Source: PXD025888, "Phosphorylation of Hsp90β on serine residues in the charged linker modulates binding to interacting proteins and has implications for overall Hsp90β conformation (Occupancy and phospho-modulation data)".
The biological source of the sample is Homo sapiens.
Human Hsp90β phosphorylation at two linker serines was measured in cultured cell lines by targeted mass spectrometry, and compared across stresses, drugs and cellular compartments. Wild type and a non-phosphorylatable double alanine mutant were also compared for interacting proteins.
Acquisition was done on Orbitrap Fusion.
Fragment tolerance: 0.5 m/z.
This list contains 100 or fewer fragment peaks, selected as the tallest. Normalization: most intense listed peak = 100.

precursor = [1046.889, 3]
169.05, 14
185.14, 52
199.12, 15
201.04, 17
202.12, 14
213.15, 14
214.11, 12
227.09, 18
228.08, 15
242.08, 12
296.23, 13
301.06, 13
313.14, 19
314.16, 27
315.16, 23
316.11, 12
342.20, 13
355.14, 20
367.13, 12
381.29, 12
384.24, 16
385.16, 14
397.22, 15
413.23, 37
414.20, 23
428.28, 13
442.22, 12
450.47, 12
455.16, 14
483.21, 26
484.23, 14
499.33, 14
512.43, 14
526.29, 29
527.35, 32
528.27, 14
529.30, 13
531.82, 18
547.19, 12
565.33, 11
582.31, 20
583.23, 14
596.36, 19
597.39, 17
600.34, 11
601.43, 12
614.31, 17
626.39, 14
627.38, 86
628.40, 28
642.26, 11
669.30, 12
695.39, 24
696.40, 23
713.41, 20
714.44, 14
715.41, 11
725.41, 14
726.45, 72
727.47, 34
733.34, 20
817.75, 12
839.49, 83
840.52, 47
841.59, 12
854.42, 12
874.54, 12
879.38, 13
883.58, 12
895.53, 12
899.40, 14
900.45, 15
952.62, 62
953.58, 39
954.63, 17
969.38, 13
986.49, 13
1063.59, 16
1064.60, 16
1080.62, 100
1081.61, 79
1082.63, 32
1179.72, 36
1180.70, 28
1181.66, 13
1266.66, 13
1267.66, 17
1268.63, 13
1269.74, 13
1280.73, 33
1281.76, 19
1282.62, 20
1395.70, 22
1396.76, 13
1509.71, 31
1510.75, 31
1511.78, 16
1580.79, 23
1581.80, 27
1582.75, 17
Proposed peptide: VISNLSVWSSEQDLANDTVQLLVTLVER[+10.0083]
Probability: 0.99
Competing matches: nothing close
PTMs: a heavy SILAC label on R28 | Formula: C131[13C]6H226N32[15N]4O47 | Intensity explained: 57% | Bond coverage: 20 of 27 | Protein: Exportin-4 (XPO4, Q9C0E2) | Location: 686-713 | Organism: Homo sapiens | Stretches of unproven order: V1-I2, S3-L5, S10-L14
Identified fragments: 185.14 y1; 314.16 y2; 413.23 y3; 526.29 y4; 627.38 y5; 726.45 y6; 839.49 y7; 952.62 y8; 1080.62 y9; 1179.72 y10; 1280.73 y11; 1395.70 y12; 1509.71 y13; 1580.79 y14; 213.15 b2; 527.35 b5; 614.31 b6; 713.41 b7; 899.40 b8; 986.49 b9; 1063.59 y9-NH3; 397.22 b4-NH3; 596.36 b6-H2O; 695.39 b7-H2O; 499.33 a5; 528.27 b5 M+1; 628.40 y5 M+1; 727.47 y6 M+1; 840.52 y7 M+1; 953.58 y8 M+1; 1081.61 y9 M+1; 1180.70 y10 M+1; 1281.76 y11 M+1; 1396.76 y12 M+1; 1510.75 y13 M+1; 1581.80 y14 M+1